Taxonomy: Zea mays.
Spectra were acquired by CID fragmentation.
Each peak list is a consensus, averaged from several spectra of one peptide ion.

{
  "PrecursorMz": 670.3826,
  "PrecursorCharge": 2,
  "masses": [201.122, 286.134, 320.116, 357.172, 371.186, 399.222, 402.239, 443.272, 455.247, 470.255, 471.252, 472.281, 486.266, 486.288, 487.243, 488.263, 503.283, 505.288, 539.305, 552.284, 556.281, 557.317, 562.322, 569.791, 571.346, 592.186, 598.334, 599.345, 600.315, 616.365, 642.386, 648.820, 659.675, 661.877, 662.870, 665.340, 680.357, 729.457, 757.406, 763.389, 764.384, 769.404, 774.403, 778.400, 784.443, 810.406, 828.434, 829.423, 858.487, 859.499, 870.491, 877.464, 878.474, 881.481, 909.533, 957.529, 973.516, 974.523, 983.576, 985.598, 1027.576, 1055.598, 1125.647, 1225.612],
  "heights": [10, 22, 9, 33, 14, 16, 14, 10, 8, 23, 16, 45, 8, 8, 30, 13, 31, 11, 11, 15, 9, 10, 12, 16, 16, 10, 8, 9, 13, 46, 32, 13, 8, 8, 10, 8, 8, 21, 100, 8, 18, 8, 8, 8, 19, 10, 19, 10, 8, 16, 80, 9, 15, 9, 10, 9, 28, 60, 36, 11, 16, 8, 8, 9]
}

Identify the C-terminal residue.
Arginine (R).

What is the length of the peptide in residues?
Its length is 13 residues.

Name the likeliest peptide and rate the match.
VDAALLDAVPSLR 99%

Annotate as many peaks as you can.
286.134 b3+, 357.172 b4+, 371.186 int(DAAL), 399.222 int(LDAV), 470.255 b5+, 472.281 y4+, 571.346 y5+, 642.386 y6+, 680.357 b7-H2O+, 757.406 y7+, 769.404 b8+, 870.491 y8+, 983.576 y9+, 1125.647 y11+

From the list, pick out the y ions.
y4, y5, y6, y7, y8, y9 and y11.

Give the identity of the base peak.
The ion at m/z 757.406 is y7+, corresponding to the last 7 residues (DAVPSLR), charge 1+.